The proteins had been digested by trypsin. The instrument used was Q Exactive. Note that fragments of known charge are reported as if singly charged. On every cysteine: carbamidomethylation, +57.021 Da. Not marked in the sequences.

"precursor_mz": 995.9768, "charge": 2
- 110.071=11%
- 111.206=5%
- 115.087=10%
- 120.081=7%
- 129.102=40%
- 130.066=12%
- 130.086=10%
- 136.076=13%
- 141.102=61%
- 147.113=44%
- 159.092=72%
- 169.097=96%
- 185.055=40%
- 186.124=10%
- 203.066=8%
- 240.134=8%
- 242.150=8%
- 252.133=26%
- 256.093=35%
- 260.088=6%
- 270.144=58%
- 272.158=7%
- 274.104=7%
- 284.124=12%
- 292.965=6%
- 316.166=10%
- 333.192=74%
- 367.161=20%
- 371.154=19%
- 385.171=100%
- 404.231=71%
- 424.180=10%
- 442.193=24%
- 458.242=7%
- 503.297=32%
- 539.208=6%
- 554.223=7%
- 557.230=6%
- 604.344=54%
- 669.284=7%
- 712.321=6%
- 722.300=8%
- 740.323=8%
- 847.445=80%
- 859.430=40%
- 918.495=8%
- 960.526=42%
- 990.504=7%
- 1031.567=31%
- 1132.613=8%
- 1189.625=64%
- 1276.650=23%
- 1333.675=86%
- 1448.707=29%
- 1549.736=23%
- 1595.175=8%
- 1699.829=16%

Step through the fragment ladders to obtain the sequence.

Precursor neutral mass is 1989.939 Da (m/z 995.9768, charge state 2+).

y ladder, read from the C-terminal end, beginning with water plus a proton (19.018):
y1 147.113: +128.095 = K
y2 333.192: +186.079 = W
y3 404.231: +71.039 = A
y4 503.297: +99.066 = V
y5 604.344: +101.047 = T
y7 847.445: +243.101 = possibly D + Q, or E + N, or G + W (order not shown)
y8 960.526: +113.081 = L/I
y9 1031.567: +71.041 = A
y10 1132.613: +101.046 = T
y11 1189.625: +57.012 = G
y12 1276.650: +87.025 = S
y13 1333.675: +57.025 = G
y14 1448.707: +115.032 = D
Mass difference, last y ion to MH+: 542.24 = a gap (residues unknown)

b ladder (N-terminus first), start = proton (1.007):
b2 203.066: +202.059 = possibly A + M, or D + S (order not shown)
b3 274.104: +71.038 = A
b4 371.154: +97.050 = P
b5 442.193: +71.039 = A

Between the cleavages of b 442.193 and y 1448.707, by the precursor mass: 101.05 = T

Together the steps give [202.059]APATDGSGTAL[243.101]TVAWK, with each open stretch written as its mass. Mass does not tell L from I, so L stands for either.

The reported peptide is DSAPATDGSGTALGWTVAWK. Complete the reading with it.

Gap 202.059 -> DS (202.059)
Gap 243.101 -> GW (243.101)
Whole peptide: calculated 1989.943 Da, measured 1989.939.

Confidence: very strong
Fragment matches: 129.102 -> y1-H2O; 130.086 -> y1-NH3; 141.102 -> AP-CO internal; 147.113 -> y1; 159.092 -> immonium W; 169.097 -> AP internal; 185.055 -> b2-H2O; 203.066 -> b2; 240.134 -> APA internal; 242.150 -> ALG internal; 252.133 -> PAT-H2O internal; 256.093 -> b3-H2O; 260.088 -> DGS internal; 270.144 -> PAT internal; 272.158 -> TVA internal; 274.104 -> b3; 316.166 -> y2-NH3; 333.192 -> y2; 371.154 -> b4; 385.171 -> PATD internal; 404.231 -> y3; 424.180 -> b5-H2O; 442.193 -> b5; 458.242 -> LGWT internal; 503.297 -> y4; 604.344 -> y5; 847.445 -> y7; 859.430 -> y17++; 960.526 -> y8; 1031.567 -> y9; 1132.613 -> y10; 1189.625 -> y11; 1276.650 -> y12; 1333.675 -> y13; 1448.707 -> y14; 1699.829 -> y17-H2O